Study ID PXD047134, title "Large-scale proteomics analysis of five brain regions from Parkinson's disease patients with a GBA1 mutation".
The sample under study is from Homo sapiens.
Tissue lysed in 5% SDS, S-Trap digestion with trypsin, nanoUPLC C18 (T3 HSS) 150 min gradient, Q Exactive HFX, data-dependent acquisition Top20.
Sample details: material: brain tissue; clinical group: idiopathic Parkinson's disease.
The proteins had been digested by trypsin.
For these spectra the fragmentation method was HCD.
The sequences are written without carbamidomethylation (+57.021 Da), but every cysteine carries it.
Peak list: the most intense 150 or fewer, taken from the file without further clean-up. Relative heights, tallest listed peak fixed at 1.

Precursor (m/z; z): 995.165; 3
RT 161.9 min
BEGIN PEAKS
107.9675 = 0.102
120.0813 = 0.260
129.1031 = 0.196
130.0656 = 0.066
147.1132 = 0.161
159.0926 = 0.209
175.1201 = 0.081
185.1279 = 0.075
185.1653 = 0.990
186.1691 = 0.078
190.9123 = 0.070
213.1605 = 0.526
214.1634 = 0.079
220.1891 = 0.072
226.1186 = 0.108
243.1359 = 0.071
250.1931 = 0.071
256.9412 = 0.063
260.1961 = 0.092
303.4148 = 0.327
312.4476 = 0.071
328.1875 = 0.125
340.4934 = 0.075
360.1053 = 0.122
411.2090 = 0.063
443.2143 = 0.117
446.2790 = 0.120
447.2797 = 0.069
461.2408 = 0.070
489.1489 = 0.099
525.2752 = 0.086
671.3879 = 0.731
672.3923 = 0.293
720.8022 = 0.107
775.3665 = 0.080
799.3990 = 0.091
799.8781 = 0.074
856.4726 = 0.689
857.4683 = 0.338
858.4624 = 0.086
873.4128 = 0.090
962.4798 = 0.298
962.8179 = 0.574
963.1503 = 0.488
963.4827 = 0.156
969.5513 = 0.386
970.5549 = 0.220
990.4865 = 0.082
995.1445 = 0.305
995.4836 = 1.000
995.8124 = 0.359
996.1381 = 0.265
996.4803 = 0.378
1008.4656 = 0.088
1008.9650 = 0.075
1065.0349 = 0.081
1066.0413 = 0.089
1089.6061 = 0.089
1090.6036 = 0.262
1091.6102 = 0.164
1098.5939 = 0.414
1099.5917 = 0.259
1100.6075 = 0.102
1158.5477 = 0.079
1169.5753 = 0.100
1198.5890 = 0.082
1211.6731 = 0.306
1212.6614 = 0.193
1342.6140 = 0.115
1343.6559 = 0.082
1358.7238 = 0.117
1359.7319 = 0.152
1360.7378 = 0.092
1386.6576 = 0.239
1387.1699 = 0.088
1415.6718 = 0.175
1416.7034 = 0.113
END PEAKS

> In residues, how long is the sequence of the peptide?
It has 24 residues.

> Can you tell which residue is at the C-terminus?
Lysine (K)

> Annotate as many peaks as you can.
147.1132,y1
260.1961,y2
446.2790,y3
671.3879,y5
856.4726,y7
969.5513,y8
1098.5939,y9
1211.6731,y10
213.1605,b2
328.1875,b3
443.2143,b4
129.1031,y1-H2O
185.1653,a2
226.1186,int QP
243.1359,int IE
360.1053,int DDE
489.1489,int DDEE
120.0813,imm. F
159.0926,imm. W
186.1691,a2 isotope
214.1634,b2 isotope
447.2797,y3 isotope
672.3923,y5 isotope
857.4683,y7 isotope
970.5549,y8 isotope
1099.5917,y9 isotope

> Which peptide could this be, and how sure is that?
IVDDEEYEKKDNFFIELGQPQWLK - 99%

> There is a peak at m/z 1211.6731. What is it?
That's y10 at m/z 1211.6731, in other words the last 10 residues (IELGQPQWLK), charge 1+.

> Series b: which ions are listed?
b2, b3 and b4.